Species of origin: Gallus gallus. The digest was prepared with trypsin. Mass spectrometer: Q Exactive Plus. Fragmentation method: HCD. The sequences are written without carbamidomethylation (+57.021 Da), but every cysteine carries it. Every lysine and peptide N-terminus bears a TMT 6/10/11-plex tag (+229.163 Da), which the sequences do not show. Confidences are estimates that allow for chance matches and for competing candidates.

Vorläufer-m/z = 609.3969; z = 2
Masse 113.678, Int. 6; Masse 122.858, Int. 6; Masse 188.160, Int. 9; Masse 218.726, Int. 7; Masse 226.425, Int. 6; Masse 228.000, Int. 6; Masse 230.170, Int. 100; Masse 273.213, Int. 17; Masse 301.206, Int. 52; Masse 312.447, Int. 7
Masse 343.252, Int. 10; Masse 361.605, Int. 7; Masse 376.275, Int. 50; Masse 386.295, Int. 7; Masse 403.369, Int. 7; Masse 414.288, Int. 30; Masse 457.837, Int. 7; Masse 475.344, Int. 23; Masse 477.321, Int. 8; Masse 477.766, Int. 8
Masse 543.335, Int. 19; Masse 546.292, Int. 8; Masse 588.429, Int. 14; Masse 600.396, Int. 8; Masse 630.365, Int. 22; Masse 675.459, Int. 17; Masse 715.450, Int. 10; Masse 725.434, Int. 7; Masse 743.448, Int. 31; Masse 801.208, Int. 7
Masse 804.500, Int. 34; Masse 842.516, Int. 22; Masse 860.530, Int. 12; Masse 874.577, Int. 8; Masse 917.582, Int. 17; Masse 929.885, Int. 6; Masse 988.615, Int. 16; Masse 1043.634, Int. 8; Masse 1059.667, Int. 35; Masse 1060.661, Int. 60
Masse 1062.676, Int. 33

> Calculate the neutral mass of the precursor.
Computed: 1216.779 Da. Method: (m/z − 1.00728) × 2.

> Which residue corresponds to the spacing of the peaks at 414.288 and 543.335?
The interval measures 129.047 and matches glutamate (E), residue mass 129.043.

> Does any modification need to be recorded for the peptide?
Modifications to report: none.

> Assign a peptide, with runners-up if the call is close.
AIESLVK
Reliability: 0.99

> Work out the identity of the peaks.
cleaved tag 230.17, b1 301.21, y1 376.28, y5 804.50, b5 743.45, b2 414.29, y2 475.34, b6 842.52, b4 630.37, b3 543.34, a1 273.21, y4 675.46, y6 917.58, y3 588.43, a5 715.45, prec-18^2+ 600.40, a2 386.30, b5-18 725.43

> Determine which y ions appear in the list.
y1, y2, y3, y4, y5 and y6.

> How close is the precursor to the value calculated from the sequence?
The error is -0.3 ppm, given a calculated m/z of 609.3971.

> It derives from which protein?
Mothers against decapentaplegic homolog (SMAD10, A0A8V1AHX9), residues 170 to 176 (other genes whose proteins hold it: 2).